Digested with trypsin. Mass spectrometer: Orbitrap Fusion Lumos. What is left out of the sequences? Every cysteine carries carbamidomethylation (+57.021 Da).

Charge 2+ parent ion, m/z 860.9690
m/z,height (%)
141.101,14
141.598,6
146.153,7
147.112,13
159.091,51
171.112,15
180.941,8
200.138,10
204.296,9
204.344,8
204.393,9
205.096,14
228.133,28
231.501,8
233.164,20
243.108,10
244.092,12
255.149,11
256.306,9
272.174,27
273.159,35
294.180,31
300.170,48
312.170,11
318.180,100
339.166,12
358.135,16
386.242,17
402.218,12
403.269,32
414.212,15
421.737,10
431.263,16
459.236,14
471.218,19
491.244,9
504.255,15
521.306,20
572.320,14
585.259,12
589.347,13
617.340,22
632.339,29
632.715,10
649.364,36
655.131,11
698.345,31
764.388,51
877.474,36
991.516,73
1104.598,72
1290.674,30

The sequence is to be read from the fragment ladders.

The precursor has m/z 860.9690 and charge 2+, which gives a neutral mass of 1719.923 Da.

Reading from the C-terminal end, the y series starts at water plus a proton (19.018):
y1 147.112: +128.094 = K
y2 294.180: +147.068 = F
y4 521.306: +227.126 = a gap (could be A + R, or L/I + N, or Q + V, in either order)
y5 649.364: +128.058 = Q
y6 764.388: +115.024 = D
y7 877.474: +113.086 = L/I
y8 991.516: +114.042 = N
y9 1104.598: +113.082 = L/I
y10 1290.674: +186.076 = W
From: last y ion; to: whole peptide (MH+); difference: 430.26 = a stretch that the mass alone does not identify

b series | from N-terminus | start H+ (1.007):
b2 171.112: +170.105 = a gap (could be A + V, or G + L/I, in either order)
b3 318.180: +147.068 = F
b4 431.263: +113.083 = L/I
b5 617.340: +186.077 = W

Result: [170.105]FLWLNLDQ[227.126]FK, incomplete where a mass is shown. L is written for L/I.

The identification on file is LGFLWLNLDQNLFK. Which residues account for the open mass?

LG weighs 170.106, for the gap of 170.105.
NL weighs 227.127, for the gap of 227.126.
The whole peptide comes to 1719.935 Da, against 1719.923 measured.

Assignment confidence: 99%
Peak annotations:
y1: 147.112
W immonium: 159.091
b2: 171.112
int(LN-CO): 200.138
int(GF): 205.096
int(LN): 228.133
int(QN): 243.108
int(DQ): 244.092
y2: 294.180
b3-H2O: 300.170
b3: 318.180
int(DQN): 358.135
a4: 403.269
int(WLN): 414.212
b4: 431.263
int(NLDQ): 471.218
int(GFLW): 504.255
y4: 521.306
a5: 589.347
b5: 617.340
y5-NH3: 632.339
y5: 649.364
y6: 764.388
y7: 877.474
y8: 991.516
y9: 1104.598
y10: 1290.674